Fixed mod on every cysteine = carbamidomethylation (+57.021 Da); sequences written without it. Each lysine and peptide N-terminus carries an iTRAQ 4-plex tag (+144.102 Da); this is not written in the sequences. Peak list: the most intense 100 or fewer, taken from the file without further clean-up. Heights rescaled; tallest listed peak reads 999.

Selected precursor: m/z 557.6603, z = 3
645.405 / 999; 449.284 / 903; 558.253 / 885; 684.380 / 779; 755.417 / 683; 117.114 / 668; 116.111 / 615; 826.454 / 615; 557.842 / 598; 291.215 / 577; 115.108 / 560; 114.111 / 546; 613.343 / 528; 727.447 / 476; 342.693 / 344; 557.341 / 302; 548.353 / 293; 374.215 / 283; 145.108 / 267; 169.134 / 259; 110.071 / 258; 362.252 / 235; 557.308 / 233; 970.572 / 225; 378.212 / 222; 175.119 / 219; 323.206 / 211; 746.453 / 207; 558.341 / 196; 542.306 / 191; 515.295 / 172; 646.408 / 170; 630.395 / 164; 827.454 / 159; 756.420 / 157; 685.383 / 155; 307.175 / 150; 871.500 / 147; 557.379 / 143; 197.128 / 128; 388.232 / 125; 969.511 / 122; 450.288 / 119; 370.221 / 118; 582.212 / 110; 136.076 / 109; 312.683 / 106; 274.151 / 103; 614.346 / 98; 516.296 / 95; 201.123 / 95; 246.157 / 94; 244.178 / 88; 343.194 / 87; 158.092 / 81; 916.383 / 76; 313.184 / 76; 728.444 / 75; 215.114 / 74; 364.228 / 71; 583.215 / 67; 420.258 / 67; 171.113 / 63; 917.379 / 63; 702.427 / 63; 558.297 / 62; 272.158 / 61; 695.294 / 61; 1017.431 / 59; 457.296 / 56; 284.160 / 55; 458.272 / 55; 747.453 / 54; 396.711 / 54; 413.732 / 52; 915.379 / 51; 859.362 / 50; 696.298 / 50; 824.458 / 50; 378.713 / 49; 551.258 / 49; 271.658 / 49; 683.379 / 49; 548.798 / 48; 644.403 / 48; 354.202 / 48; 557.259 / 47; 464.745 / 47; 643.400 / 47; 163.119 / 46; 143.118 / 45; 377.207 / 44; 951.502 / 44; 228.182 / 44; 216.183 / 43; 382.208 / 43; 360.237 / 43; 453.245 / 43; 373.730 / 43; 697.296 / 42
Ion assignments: 291.22: y1 +K, 362.25: y2 +A, 449.28: y3 +S, 548.35: y4 +V, 645.41: y5 +P, 323.21: y5(2+), 746.45: y6 +T, 373.73: y6(2+), 246.16: b1 +T, 374.22: b2 +Q, 542.31: b4 +PA, 613.34: b5 +A, 684.38: b6 +A, 755.42: b7 +A, 826.45: b8 +A, 970.57: y9-NH3, 143.12: int(AV-CO), 169.13: int(PV-CO), 171.11: int(AV), 197.13: int(PV), 201.12: int(VT), 272.16: int(AVT), 284.16: int(PVS), 382.21: int(PAAAA), 453.25: int(PAAAAA), 145.11: intact tag, 114.11: reporter ion, 115.11: reporter ion, 116.11: reporter ion, 117.11: reporter ion, 450.29: y3 iso1, 614.35: b5 iso1, 646.41: y5 iso1, 685.38: b6 iso1, 747.45: y6 iso1, 756.42: b7 iso1, 827.45: b8 iso1
Possible peptides:
  TQPAAAAAVTPVSAK, probability 99%
Modified residues: only the fixed ones
Molecular formula: C68[13C]6H127N19[15N]2O22
Calculated monoisotopic mass: 1669.9607 Da
Cleavages seen: 13 of 14
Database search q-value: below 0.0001
Source protein: Golgi-associated RAB2B interactor protein 3 (Garin3, Q5STT6)
Location: 242-256
Residues the ladder does not order: P3-A4

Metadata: In terms of species, the sample is from Mus musculus. Cmtm4 knockout mice made by CRISPR-Cas9 show male infertility. Sperm proteins from pooled knockout and wild-type mice were compared by iTRAQ-labelled quantitative proteomics. The sample: material: sperm; itraq mix: Cmtm4 knockout and wild type. Peptides were generated by digestion with trypsin. The instrument used was Q Exactive.